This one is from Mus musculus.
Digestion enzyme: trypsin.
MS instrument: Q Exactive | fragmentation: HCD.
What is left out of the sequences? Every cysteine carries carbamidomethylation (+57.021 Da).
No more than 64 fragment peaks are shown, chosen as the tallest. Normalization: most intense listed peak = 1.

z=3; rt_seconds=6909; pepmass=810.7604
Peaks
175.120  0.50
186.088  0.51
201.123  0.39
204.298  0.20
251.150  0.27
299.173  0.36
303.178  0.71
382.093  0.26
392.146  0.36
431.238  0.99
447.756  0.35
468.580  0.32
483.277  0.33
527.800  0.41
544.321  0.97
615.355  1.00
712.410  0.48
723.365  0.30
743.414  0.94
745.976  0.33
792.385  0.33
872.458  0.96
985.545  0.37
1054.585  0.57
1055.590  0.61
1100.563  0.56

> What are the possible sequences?
KAEALAQISAAFEDLEQALQQR, 0.99

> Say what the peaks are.
y1: 175.120
y2: 303.178
y3: 431.238
y4: 544.321
y5: 615.355
y6: 743.414
y7: 872.458
y8: 985.545
y9: 1100.563
b7: 712.410
b11: 1054.585
b11 2+: 527.800
b14 2+: 723.365
b9-H2O 2+: 447.756
b10-H2O 2+: 483.277
internal IS: 201.123
internal FED: 392.146
b11 iso1: 1055.590

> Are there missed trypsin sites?
1 skipped, after K1.